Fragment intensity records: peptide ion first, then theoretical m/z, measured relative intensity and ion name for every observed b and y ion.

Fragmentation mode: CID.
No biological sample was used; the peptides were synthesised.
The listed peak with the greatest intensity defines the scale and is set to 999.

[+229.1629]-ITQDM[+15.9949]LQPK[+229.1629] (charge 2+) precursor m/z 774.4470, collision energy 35
343.2543	130	b1
376.2757	60	y1
444.3019	60	b2
473.3285	999	y2
572.3605	70	b3
601.3871	80	y3
687.3875	579	b4
714.4711	60	y4
834.4229	50	b5
861.5065	290	y5
947.5070	90	b6
976.5335	60	y6
1075.5656	539	b7
1104.5920	30	y7
1205.6398	160	y8

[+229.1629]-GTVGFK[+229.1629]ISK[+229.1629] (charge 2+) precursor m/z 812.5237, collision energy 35
287.1917	90	b1
376.2757	300	y1
388.2393	360	b2
463.3078	609	y2
467.3285	70	y4^2
487.3078	350	b3
524.8314	290	b6^2
540.8627	90	y5^2
544.3292	210	b4
569.3734	470	y6^2
576.3918	450	y3
581.3734	220	b7^2
618.9077	350	y7^2
624.8895	270	b8^2
669.4315	340	y8^2
691.3976	260	b5
933.6497	420	y4
1048.6555	619	b6
1080.7181	220	y5
1137.7396	999	y6
1161.7396	440	b7
1236.8080	240	y7
1248.7716	240	b8
1337.8557	130	y8

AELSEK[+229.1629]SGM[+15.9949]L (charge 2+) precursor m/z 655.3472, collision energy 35
201.0870	30	b2
279.1373	70	y2
314.1711	50	b3
336.1588	70	y3
401.2031	40	b4
423.1908	170	y4
444.2554	10	b6^2
455.2493	30	y6^2
487.7714	30	b7^2
498.7653	320	y7^2
516.2822	50	b8^2
530.2457	40	b5
555.3073	490	y8^2
589.7999	999	b9^2
619.8286	40	y9^2
780.4487	300	y5
887.5035	460	b6
909.4913	150	y6
974.5356	220	b7
996.5233	210	y7
1031.5570	160	b8
1109.6074	30	y8

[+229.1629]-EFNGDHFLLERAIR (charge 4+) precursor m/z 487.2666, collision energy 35
175.1190	50	y1
258.1743	80	y4^2
288.2030	20	y2
359.2401	140	y3
379.2376	90	y6^2
385.5646	999	y9^3
423.9069	100	y10^3
435.7796	310	y7^2
442.9141	230	y11^3
465.2194	280	b6^2
480.9284	90	y12^3
506.2812	100	b2
509.3138	929	y8^2
515.3412	20	y4
529.9512	100	y13^3
538.7536	100	b7^2
553.6212	60	b12^3
577.8433	509	y9^2
591.3158	90	b13^3
595.2956	90	b8^2
620.3242	100	b3
635.3568	60	y10^2
644.3839	40	y5
651.8376	90	b9^2
663.8675	100	y11^2
677.3456	50	b4
716.3589	50	b10^2
720.8890	40	y12^2
757.4679	20	y6
792.3726	310	b5
794.4232	50	y13^2

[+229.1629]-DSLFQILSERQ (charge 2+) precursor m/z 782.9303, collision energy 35
303.1775	200	y2
345.1971	440	b1
373.2138	20	y6^2
432.2201	330	y3
519.2521	240	y4
545.3132	450	b3
567.3193	20	y9^2
632.3362	320	y5
692.3817	430	b4
709.8957	589	b10^2
745.4203	250	y6
820.4402	999	b5
873.4789	310	y7
933.5243	779	b6
1020.5472	480	y8
1046.6084	599	b7
1133.6404	350	b8
1220.6633	679	y10
1262.6830	160	b9

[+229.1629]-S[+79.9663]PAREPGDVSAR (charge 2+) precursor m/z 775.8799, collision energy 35
246.1561	10	y2
333.1881	10	y3
397.1686	80	b1
415.7038	100	y8^2
432.2565	999	y4
474.2311	20	b6^2
494.2213	20	b2
529.2729	40	y10^2
547.2834	80	y5
560.2553	20	b8^2
565.2584	20	b3
577.7993	170	y11^2
604.3049	30	y6
653.3055	10	b10^2
688.8241	40	b11^2
701.3577	280	y7
721.3596	90	b4
830.4003	50	y8
850.4022	130	b5
986.5014	30	y9
1004.4764	10	b7
1119.5033	320	b8
1154.5913	180	y11
1218.5718	10	b9
1376.6409	30	b11

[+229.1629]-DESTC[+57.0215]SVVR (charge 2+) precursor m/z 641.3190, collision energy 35
230.6475	190	y4^2
274.1874	70	y2
345.1971	699	b1
361.1867	30	y6^2
373.2558	60	y3
460.2878	170	y4
469.2240	40	y8^2
474.2397	639	b2
561.2718	270	b3
620.3185	689	y5
662.3195	260	b4
721.3661	260	y6
808.3982	999	y7
822.3501	210	b5
909.3821	509	b6
937.4407	859	y8
1008.4506	849	b7
1107.5189	879	b8

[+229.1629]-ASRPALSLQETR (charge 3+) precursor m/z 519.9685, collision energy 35
175.1190	20	y1
272.6739	50	b3^2
276.1666	310	y2
301.2073	10	b1
388.2393	10	b2
405.2092	20	y3
413.2608	10	b6^2
456.7769	20	b7^2
513.3189	20	b8^2
533.2678	20	y4
544.3405	10	b3
577.3481	130	b9^2
629.3491	30	y11^2
641.8694	999	b10^2
646.3519	20	y5
692.3933	60	b11^2
733.3839	60	y6
846.4680	20	y7
1014.5579	40	y9

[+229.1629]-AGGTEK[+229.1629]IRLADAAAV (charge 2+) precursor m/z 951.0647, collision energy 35
516.2979	30	b4
628.8980	20	y10^2
636.3954	40	b8^2
645.3405	20	b5
693.4193	20	y11^2
728.4560	60	b10^2
743.9432	20	y12^2
786.4468	999	y8
800.9647	30	y14^2
821.4880	70	b12^2
857.0066	90	b13^2
892.5251	200	b14^2
899.5309	20	y9
1002.5984	20	b6
1115.6825	20	b7
1256.7888	30	y10
1600.9220	20	y14

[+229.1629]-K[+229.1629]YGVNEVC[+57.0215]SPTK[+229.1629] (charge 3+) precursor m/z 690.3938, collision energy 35
287.6917	20	y3^2
294.2177	10	b1^2
376.2757	80	y1
404.2601	40	b3^2
411.2231	10	y5^2
453.7943	70	b4^2
477.3234	60	y2
510.8158	160	b5^2
574.3762	470	y3
575.3370	999	b6^2
587.4281	30	b1
624.8713	709	b7^2
660.3450	90	y10^2
661.4082	320	y4
704.8866	310	b8^2
748.4026	300	b9^2
750.4915	10	b2
807.5129	10	b3
821.4388	350	y5
847.4528	30	b11^2
906.5813	30	b4
920.5073	130	y6
1020.6243	10	b5
1049.5498	20	y7
1149.6669	30	b6
1163.5928	30	y8
1248.7352	30	b7

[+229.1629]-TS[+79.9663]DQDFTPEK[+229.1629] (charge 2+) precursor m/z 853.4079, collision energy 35
331.2179	50	b1
376.2757	350	y1
498.2162	60	b2
505.3183	40	y2
602.3711	999	y3
604.8035	20	y8^2
613.2432	310	b3
703.4188	260	y4
741.3018	140	b4
856.3287	30	b5
965.5141	130	y6
1003.3971	130	b6
1093.5728	380	y7
1104.4448	40	b7
1201.4976	20	b8
1208.5996	250	y8
1330.5402	90	b9
1375.5980	20	y9

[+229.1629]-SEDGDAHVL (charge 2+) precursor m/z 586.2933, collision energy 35
368.2292	20	y3
439.2664	80	y4
471.2117	999	b7^2
520.7460	400	b8^2
554.2933	20	y5
561.2718	50	b3
611.3148	20	y6
733.3202	200	b5
804.3573	190	b6
941.4162	30	b7

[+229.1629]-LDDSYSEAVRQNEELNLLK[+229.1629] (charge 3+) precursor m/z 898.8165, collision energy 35
343.2543	40	b1
376.2757	190	y1
458.2812	210	b2
489.3598	120	y2
573.3082	500	b3
602.4438	80	y3
660.3402	50	b4
683.3460	100	b10^2
716.4868	120	y4
743.4330	50	y10^2
747.3753	30	b11^2
792.9672	60	y11^2
804.3968	60	b12^2
823.4035	60	b5
828.4857	350	y12^2
829.5709	300	y5
868.9181	70	b13^2
910.4355	50	b6
933.4394	230	b14^2
936.5231	70	y14^2
958.6135	130	y6
989.9814	90	b15^2
1018.0547	30	y15^2
1039.4781	190	b7
1047.0028	290	b16^2
1061.5707	999	y16^2
1087.6560	40	y7
1103.5449	210	b17^2
1110.5153	160	b8
1119.0842	400	y17^2
1160.0869	220	b18^2
1176.5977	190	y18^2
1201.6990	40	y8
1209.5836	80	b9
1329.7576	40	y9